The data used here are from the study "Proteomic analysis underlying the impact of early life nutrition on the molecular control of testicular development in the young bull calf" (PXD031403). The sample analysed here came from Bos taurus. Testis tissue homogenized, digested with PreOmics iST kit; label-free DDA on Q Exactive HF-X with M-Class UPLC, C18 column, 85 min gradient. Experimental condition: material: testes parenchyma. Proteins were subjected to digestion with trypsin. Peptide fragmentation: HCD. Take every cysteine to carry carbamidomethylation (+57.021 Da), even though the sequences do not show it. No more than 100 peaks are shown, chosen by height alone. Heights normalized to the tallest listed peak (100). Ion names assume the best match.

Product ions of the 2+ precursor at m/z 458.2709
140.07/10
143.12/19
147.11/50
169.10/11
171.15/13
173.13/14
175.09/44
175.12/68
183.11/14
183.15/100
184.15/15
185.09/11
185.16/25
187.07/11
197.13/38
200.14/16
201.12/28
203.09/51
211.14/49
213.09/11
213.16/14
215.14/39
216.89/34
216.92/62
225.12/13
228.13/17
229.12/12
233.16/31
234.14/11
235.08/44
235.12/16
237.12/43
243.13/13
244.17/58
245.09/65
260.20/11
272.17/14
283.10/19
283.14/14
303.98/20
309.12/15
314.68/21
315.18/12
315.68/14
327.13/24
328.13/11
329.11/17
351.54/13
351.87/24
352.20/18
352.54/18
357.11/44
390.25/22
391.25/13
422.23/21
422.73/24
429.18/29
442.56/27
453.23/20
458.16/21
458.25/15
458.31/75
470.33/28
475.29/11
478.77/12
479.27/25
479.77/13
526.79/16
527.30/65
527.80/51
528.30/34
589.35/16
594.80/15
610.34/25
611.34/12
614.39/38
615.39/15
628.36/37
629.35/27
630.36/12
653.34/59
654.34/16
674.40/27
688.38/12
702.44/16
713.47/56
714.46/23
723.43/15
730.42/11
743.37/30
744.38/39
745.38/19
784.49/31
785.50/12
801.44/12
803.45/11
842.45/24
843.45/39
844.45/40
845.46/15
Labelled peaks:
147.11  y1
260.20  y2
470.33  y4
614.39  y6
784.49  y8
203.09  b2
175.09  a2
615.39  y6 M+1
785.50  y8 M+1
Proposed peptide: MAVGSPLLK [probable]
Modifications: none
Precursor error: +1.4 ppm
Intensity explained: 11%
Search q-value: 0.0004
Protein match: Large ribosomal subunit protein mL66 (MRPS18A, P82919)
Protein's organism: Bos taurus
Observed mass: 914.527 Da
Residues whose order the peaks leave open: G4-S5, P6-L7